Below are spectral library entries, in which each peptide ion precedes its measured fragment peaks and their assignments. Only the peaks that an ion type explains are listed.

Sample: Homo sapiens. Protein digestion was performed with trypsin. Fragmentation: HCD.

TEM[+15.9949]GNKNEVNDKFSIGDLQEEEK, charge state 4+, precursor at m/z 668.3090
120.081,0.191 [imm F]
129.102,0.863 [y1-H2O]
130.087,0.110 [y1-NH3]
147.113,0.410 [y1]
201.123,0.131 [SI internal]
203.103,0.765 [y3++]
213.087,0.135 [b2-H2O]
231.097,0.471 [b2]
258.145,0.368 [y2-H2O]
276.155,0.525 [y2]
387.188,0.112 [y3-H2O]
405.199,0.113 [y3]
516.228,0.308 [y4-H2O]
534.238,0.489 [y4]
644.290,0.306 [y5-H2O]
662.299,0.480 [y5]
775.383,0.485 [y6]
805.854,0.105 [b14++]
814.044,0.112 [y21+++]
890.409,0.183 [y7]
947.434,1.000 [y8]
1060.524,0.138 [y9]
1147.549,0.448 [y10]
1294.621,0.166 [y11]
Conf.: very strong, 99%

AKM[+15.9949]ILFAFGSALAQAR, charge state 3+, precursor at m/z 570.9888
120.083,1.000 [imm F]
131.083,0.028 [SA-CO internal]
157.136,0.111 [AL-CO internal]
158.094,0.029 [y1-NH3]
159.079,0.033 [SA internal]
175.122,0.152 [y1]
185.131,0.127 [AL internal]
191.120,0.098 [FA-CO internal]
199.184,0.039 [IL-CO internal]
200.107,0.030 [AQ internal]
200.142,0.104 [b2]
205.100,0.030 [FG internal]
219.116,0.110 [FA internal]
227.178,0.038 [IL internal]
229.135,0.027 [y2-NH3]
246.160,0.095 [y2]
261.131,0.032 [M[+15.9949]I internal]
347.176,0.028 [b3]
357.195,0.037 [y3-NH3]
374.218,0.350 [y3]
445.257,0.933 [y4]
460.264,0.027 [b4]
541.318,0.026 [y5-NH3]
558.344,0.738 [y5]
573.351,0.128 [b5]
629.379,0.308 [y6]
656.423,0.033 [b6-CH4SO]
716.418,0.325 [y7]
720.424,0.158 [b6]
755.426,0.096 [y8-H2O]
756.416,0.033 [y14++]
773.439,0.712 [y8]
791.463,0.234 [b7]
902.484,0.084 [y9-H2O]
920.499,0.101 [y9]
973.533,0.028 [y10-H2O]
991.542,0.028 [y10]
Conf.: very strong, 99%

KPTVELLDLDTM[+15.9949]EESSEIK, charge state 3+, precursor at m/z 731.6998
129.102,0.396 [y1-H2O]
130.086,0.271 [y1-NH3]
147.113,0.463 [y1]
201.123,0.178 [TV internal]
209.129,0.039 [b2-NH3]
217.082,0.101 [DT internal]
226.155,0.192 [b2]
229.118,0.275 [VE internal]
242.186,0.064 [y2-H2O]
243.134,0.058 [EL internal]
249.091,0.104 [TM[+15.9949] internal]
260.197,0.620 [y2]
277.086,0.076 [M[+15.9949]E internal]
312.154,0.033 [TVE-H2O internal]
330.165,0.034 [TVE internal]
342.203,0.108 [VEL internal]
344.146,0.100 [DLD internal]
371.230,0.093 [y3-H2O]
378.134,0.033 [TM[+15.9949]E internal]
389.240,0.074 [y3]
426.273,0.163 [b4]
427.219,0.097 [PTVE internal]
448.757,0.037 [b8++]
457.230,0.035 [LDLD internal]
471.247,0.030 [ELLD internal]
476.271,0.328 [y4]
484.720,0.040 [y8++]
493.160,0.074 [DTM[+15.9949]E internal]
535.240,0.086 [y9++]
555.315,0.185 [b5]
563.303,0.661 [y5]
583.747,0.061 [y10-H2O++]
668.397,0.503 [b6]
674.335,0.095 [y6-H2O]
692.346,0.695 [y6]
781.484,0.410 [b7]
803.379,0.139 [y7-H2O]
821.387,0.907 [y7]
878.502,0.033 [b8-H2O]
879.501,0.037 [b8-H2O 13C]
896.509,1.000 [b8]
904.426,0.104 [y8-CH4SO]
968.423,0.474 [y8]
1005.474,0.062 [y9-CH4SO]
1009.595,0.316 [b9]
1069.471,0.340 [y9]
1124.619,0.302 [b10]
1184.500,0.284 [y10]
1225.664,0.110 [b11]
1297.573,0.037 [y11]
Conf.: very strong, 99%

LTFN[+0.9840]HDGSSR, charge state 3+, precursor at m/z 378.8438
110.072,0.341 [imm H]
120.081,0.679 [imm F]
175.119,0.209 [y1]
187.145,0.316 [a2]
215.139,0.118 [b2]
221.129,0.576 [TF-CO internal]
249.124,0.109 [TF internal]
253.094,0.250 [N[+0.9840]H internal]
329.649,1.000 [y6++]
387.162,0.565 [y7++]
406.205,0.735 [y4]
451.690,0.207 [y8-H2O++]
460.697,0.668 [y8++]
502.216,0.156 [y9-H2O++]
511.220,0.875 [y9++]
521.232,0.749 [y5]
658.291,0.514 [y6]
773.317,0.586 [y7]
Conf.: very strong, 99%

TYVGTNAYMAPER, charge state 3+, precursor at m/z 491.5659
136.076,0.806 [imm Y]
158.092,0.028 [y1-NH3]
175.091,0.028 [MA-CO internal]
175.119,0.201 [y1]
201.111,0.098 [y3++]
203.085,0.020 [MA internal]
207.113,0.041 [AY-CO internal]
227.102,0.027 [PE internal]
235.108,0.023 [AY internal]
236.629,0.025 [y4++]
237.123,0.522 [a2]
265.118,0.195 [b2]
267.116,0.050 [YM-CO internal]
287.135,0.033 [y2-NH3]
295.111,0.025 [YM internal]
304.161,0.036 [y2]
364.189,0.026 [b3]
384.187,0.162 [y3-NH3]
401.214,0.498 [y3]
455.226,0.044 [y4-NH3]
472.251,0.657 [y4]
546.252,0.042 [y10-H2O++]
603.292,1.000 [y5]
618.288,0.099 [b6-H2O]
689.324,0.255 [b7-H2O]
707.336,0.061 [b7]
766.354,0.265 [y6]
837.389,0.056 [y7]
852.388,0.066 [b8-H2O]
Conf.: very strong, 99%